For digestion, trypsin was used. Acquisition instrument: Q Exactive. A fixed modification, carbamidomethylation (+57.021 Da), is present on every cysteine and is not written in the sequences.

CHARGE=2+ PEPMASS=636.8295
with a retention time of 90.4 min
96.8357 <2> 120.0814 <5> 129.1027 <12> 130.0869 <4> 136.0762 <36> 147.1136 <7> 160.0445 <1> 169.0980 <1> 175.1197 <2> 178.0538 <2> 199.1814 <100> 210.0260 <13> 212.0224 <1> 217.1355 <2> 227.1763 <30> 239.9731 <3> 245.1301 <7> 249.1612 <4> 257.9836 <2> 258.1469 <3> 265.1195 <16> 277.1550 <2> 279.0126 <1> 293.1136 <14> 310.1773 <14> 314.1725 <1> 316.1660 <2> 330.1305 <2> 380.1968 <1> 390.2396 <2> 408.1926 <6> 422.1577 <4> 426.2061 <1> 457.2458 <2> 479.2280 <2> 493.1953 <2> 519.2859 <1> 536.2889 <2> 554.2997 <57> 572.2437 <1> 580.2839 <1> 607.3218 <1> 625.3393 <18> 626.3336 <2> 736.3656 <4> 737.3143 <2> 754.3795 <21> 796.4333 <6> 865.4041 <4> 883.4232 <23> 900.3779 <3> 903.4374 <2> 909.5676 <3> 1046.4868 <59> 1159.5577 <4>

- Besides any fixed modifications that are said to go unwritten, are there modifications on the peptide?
  No reportable modification.

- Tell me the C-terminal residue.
  That is lysine (K).

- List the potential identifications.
    LIYEEAPFYK (confident)

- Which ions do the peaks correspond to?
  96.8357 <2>[?] 120.0814 <5>[imm F] 129.1027 <12>[y1-H2O+] 130.0869 <4>[y1-NH3+] 136.0762 <36>[imm Y] 147.1136 <7>[y1+] 160.0445 <1>[?] 169.0980 <1>[int(AP)] 175.1197 <2>[?] 178.0538 <2>[?] 199.1814 <100>[a2+] 210.0260 <13>[?] 212.0224 <1>[?] 217.1355 <2>[int(PF-CO)] 227.1763 <30>[b2+] 239.9731 <3>[?] 245.1301 <7>[int(PF)] 249.1612 <4>[int(IY-CO)] 257.9836 <2>[?] 258.1469 <3>[?] 265.1195 <16>[int(YE-CO)] 277.1550 <2>[int(IY)] 279.0126 <1>[?] 293.1136 <14>[int(YE)] 310.1773 <14>[y2+] 314.1725 <1>[?] 316.1660 <2>[int(APF)] 330.1305 <2>[int(EEA)] 380.1968 <1>[?] 390.2396 <2>[b3+] 408.1926 <6>[int(PFY)] 422.1577 <4>[int(YEE)] 426.2061 <1>[?] 457.2458 <2>[y3+] 479.2280 <2>[int(APFY)] 493.1953 <2>[int(YEEA)] 519.2859 <1>[b4+] 536.2889 <2>[y4-H2O+] 554.2997 <57>[y4+] 572.2437 <1>[?] 580.2839 <1>[y9++] 607.3218 <1>[?] 625.3393 <18>[y5+] 626.3336 <2>[?] 736.3656 <4>[y6-H2O+] 737.3143 <2>[?] 754.3795 <21>[y6+] 796.4333 <6>[?] 865.4041 <4>[y7-H2O+] 883.4232 <23>[y7+] 900.3779 <3>[?] 903.4374 <2>[?] 909.5676 <3>[?] 1046.4868 <59>[y8+] 1159.5577 <4>[?]